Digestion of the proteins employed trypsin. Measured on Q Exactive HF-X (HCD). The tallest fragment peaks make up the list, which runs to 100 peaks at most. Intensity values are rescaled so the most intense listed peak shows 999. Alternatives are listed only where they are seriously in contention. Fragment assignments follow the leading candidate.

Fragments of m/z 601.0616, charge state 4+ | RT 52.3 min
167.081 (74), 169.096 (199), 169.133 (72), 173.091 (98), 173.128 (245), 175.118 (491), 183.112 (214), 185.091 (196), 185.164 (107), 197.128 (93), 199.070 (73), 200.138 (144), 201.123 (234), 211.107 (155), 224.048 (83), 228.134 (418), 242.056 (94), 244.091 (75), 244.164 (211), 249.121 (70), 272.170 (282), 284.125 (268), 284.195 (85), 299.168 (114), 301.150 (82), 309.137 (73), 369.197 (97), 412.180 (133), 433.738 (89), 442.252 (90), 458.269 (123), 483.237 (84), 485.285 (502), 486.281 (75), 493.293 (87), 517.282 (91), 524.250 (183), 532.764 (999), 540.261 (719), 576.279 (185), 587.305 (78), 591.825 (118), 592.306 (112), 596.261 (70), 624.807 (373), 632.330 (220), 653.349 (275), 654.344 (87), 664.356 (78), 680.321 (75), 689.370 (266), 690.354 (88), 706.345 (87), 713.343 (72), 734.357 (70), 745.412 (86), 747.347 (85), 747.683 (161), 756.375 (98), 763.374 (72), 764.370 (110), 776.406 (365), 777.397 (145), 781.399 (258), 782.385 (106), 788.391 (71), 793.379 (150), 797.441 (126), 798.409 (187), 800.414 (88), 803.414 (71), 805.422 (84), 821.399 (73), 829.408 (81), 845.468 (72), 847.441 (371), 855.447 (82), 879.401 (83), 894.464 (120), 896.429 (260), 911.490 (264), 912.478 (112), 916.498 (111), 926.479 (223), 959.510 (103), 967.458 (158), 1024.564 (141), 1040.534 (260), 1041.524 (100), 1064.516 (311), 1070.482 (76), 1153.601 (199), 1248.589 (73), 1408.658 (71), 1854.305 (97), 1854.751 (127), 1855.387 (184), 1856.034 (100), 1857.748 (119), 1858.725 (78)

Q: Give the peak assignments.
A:
m/z 175.118: y1
m/z 369.197: y3
m/z 483.237: y4
m/z 540.261: y5
m/z 653.349: y6
m/z 781.399: y7
m/z 896.429: y8
m/z 967.458: y9
m/z 1064.516: y10
m/z 532.764: y10²⁺
m/z 576.279: y11²⁺
m/z 1248.589: y12
m/z 624.807: y12²⁺
m/z 763.374: y21³⁺
m/z 228.134: b2
m/z 299.168: b3
m/z 798.409: b7
m/z 911.490: b8
m/z 1024.564: b9
m/z 1153.601: b10
m/z 764.370: y7-NH3
m/z 879.401: y8-NH3
m/z 524.250: y10-NH3²⁺
m/z 680.321: y13-H2O²⁺
m/z 211.107: b2-NH3
m/z 894.464: b8-NH3
m/z 200.138: a2
m/z 167.081: PS-H2O internal
m/z 169.096: PA internal
m/z 185.091: PS internal
m/z 244.091: DQ internal
m/z 284.125: PAD internal
m/z 412.180: PADQ internal
m/z 596.261: PSPADQ internal

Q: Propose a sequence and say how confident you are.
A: {"INAVERDLLEPSPADQLGNGHR": 0.99}